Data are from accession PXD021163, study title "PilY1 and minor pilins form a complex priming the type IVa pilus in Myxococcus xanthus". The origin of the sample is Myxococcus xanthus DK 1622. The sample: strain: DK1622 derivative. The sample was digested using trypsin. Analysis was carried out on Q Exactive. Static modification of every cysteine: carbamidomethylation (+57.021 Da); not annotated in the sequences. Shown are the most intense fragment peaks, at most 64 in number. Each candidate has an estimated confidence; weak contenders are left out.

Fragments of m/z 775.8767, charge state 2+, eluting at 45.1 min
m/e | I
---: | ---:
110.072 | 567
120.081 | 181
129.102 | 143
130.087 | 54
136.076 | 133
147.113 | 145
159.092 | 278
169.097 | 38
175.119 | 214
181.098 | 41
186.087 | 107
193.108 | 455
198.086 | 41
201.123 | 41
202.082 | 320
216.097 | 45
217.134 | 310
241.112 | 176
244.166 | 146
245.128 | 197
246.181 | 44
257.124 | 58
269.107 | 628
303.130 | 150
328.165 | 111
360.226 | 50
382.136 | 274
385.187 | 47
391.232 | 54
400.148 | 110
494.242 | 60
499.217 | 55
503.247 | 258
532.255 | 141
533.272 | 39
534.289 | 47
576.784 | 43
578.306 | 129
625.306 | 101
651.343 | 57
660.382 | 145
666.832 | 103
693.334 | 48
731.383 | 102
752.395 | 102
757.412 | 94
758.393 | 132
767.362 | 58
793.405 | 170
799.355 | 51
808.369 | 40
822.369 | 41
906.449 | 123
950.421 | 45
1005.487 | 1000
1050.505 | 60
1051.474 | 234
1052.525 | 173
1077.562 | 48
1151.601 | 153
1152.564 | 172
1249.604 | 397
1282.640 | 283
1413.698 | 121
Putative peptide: HMMVSNVTGSFNVK
Probability correct: 0.99
Modified residues: none | Chemical formula: C66H107N19O20S2 | Monoisotopic mass: 1549.7381 Da | Backbone bonds with an ion: 9 of 13 | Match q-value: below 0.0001 | Protein match: YceI-like family protein (MXAN_5877, Q1D009) | Location: 39-52
Explained peaks:
mz,ion
147.113,y_1
246.181,y_2
360.226,y_3
651.343,y_6
752.395,y_7
1052.525,y_10
1151.601,y_11
1282.640,y_12
1413.698,y_13
269.107,b_2
400.148,b_3
499.217,b_4
799.355,b_7
129.102,y_1-18
130.087,y_1-17
382.136,b_3-18
241.112,a_2
767.362,precursor-17^2
110.072,H immonium
120.081,F immonium